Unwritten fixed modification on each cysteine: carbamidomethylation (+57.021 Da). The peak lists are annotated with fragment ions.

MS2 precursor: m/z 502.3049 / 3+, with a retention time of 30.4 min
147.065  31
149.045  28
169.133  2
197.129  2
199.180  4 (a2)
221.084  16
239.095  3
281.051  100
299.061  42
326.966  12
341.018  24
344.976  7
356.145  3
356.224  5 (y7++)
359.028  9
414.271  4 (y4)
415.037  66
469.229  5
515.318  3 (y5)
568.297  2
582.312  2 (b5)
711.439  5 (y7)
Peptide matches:
- IIPEELVPVTPLGK [45%]
- LIPEELVPVTPLGK [45%]
The sequence fits with Ile and with Leu.
Neutral mass: 1503.893 Da

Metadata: Sample conditions: material: biological traces on historical clothing; extract: SDS-PAGE single band, trypsin digest. For digestion, trypsin was used. The instrument was Orbitrap Astral.